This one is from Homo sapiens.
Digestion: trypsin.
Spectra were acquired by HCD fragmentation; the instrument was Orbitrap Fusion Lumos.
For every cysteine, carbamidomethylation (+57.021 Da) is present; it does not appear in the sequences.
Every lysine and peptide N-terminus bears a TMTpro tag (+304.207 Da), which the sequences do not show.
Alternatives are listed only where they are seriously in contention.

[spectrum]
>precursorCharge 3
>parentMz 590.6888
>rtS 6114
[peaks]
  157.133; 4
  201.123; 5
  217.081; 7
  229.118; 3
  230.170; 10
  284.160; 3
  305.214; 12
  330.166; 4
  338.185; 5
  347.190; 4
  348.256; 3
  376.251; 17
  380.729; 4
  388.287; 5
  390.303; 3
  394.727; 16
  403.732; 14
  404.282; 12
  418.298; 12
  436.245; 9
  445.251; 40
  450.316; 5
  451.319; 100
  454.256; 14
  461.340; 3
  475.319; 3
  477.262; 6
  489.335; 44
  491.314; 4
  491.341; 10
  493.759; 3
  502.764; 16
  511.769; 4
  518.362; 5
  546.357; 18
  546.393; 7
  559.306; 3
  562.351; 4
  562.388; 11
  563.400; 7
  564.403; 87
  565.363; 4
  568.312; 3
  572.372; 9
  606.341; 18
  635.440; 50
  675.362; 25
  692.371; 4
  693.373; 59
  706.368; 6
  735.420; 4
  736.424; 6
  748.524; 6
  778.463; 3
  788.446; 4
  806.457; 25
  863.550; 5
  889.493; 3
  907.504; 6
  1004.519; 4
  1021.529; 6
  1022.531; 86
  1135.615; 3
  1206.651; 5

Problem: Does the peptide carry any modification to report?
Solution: No modification to report.

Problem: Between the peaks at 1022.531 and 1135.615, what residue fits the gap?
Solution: Delta = 113.084; match: leucine or isoleucine (L/I) (residue mass 113.084).

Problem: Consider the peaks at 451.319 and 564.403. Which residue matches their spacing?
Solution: Difference 113.084, in line with leucine or isoleucine (L/I) (residue mass 113.084).

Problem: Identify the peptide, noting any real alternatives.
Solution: VSDSLTDLALK, secure

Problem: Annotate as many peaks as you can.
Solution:
mz,ion
451.319,y_1
564.403,y_2
635.440,y_3
748.524,y_4
863.550,y_5
404.282,b_1
491.314,b_2
606.341,b_3
693.373,b_4
806.457,b_5
907.504,b_6
1022.531,b_7
1135.615,b_8
1206.651,b_9
546.393,y_2-H2O
675.362,b_4-H2O
788.446,b_5-H2O
889.493,b_6-H2O
1004.519,b_7-H2O
778.463,a_5
201.123,internal SL
217.081,internal TD
229.118,internal DL
330.166,internal LTD
305.214,tag ion

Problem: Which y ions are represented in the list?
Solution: y1, y2, y3, y4 and y5.

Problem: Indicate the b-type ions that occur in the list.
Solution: b1, b2, b3, b4, b5, b6, b7, b8 and b9.

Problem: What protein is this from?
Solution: Activating signal cointegrator 1 complex subunit 3 (ASCC3, Q8N3C0), residues 2192 to 2202.